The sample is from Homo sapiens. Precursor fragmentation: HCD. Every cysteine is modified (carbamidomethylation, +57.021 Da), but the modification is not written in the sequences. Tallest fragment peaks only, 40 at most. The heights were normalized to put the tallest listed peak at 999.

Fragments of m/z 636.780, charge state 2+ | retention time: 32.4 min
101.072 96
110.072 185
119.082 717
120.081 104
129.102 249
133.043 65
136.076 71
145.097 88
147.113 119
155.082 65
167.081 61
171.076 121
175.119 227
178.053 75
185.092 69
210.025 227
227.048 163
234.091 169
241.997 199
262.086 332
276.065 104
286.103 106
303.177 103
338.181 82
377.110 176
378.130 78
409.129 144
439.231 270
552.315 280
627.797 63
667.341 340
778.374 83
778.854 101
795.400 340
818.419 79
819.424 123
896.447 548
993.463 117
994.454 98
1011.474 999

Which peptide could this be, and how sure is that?
TCDTQN[+0.9840]ITYR
Conf.: 98%
Other possibilities: none

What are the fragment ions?
101.072 immonium Q, 133.043 immonium C(cam), 136.076 immonium Y, 175.119 y(1), 234.091 a(2), 262.086 b(2), 276.065 CD internal, 338.181 y(2), 377.110 b(3), 439.231 y(3), 552.315 y(4), 667.341 y(5), 778.374 y(6)-NH3, 795.400 y(6), 896.447 y(7), 993.463 y(8)-H2O, 994.454 y(8)-NH3, 1011.474 y(8)

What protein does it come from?
Receptor-type tyrosine-protein phosphatase C (PTPRC, P08575), residues 332 to 341.

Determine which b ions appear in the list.
b2 and b3.